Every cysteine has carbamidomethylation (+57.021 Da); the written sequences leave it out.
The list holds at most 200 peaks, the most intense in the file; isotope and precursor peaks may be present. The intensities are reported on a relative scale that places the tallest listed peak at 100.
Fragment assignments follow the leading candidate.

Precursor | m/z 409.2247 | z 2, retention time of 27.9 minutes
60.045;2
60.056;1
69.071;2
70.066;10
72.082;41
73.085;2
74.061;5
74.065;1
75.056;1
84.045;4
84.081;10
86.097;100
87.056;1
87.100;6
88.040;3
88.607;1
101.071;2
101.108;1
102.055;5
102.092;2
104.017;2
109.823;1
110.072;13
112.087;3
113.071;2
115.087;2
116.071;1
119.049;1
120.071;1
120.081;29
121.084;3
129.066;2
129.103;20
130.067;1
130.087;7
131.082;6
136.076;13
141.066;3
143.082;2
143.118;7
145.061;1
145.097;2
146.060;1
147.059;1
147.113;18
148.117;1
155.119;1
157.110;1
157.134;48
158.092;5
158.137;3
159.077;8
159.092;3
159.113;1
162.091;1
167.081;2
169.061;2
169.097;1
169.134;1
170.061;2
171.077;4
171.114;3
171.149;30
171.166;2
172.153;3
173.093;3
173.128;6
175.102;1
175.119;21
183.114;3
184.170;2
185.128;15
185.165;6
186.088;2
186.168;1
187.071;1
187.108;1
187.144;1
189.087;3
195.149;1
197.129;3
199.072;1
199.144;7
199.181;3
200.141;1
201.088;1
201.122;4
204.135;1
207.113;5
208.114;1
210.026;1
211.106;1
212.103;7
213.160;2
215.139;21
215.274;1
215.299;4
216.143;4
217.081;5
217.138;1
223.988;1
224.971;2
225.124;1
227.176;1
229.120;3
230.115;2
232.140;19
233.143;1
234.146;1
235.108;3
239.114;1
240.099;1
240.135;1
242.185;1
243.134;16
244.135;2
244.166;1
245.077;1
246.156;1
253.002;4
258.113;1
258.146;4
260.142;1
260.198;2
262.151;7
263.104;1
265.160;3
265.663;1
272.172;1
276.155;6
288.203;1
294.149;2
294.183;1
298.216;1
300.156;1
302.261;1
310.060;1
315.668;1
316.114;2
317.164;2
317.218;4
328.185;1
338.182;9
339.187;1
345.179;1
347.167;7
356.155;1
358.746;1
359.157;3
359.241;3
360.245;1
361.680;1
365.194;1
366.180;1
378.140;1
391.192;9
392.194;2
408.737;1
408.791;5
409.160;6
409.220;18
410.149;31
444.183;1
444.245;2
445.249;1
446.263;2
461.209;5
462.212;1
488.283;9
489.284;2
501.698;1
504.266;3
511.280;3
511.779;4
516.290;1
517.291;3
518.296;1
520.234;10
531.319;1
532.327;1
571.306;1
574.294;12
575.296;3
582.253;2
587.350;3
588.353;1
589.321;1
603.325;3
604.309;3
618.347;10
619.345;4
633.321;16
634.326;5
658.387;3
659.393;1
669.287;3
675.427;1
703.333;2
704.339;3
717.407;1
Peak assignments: 175.119 y1, 262.151 y2, 391.192 y3, 520.234 y4, 633.321 y5, 317.164 y5 2+, 185.128 b2, 298.216 b3, 157.110 y1-H2O, 158.092 y1-NH3, 365.194 y6-NH3 2+, 157.134 a2, 60.045 imm(S), 84.045 imm(E-H2O), 86.097 imm(L/I), 102.055 imm(E), 112.087 imm(R-NH3), 87.100 imm(L/I) M+1, 158.137 a2 M+1, 392.194 y3 M+1, 634.326 y5 M+1
First choice: AILEESR
Confidence: highly likely, 90%
Modified residues: none; Theoretical neutral mass: 816.4341 Da; Intensity explained: 28%; Bond coverage: 5 of 6; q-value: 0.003

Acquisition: Protease for the digest: trypsin. Acquisition details: instrument Q Exactive HF-X, fragmentation HCD.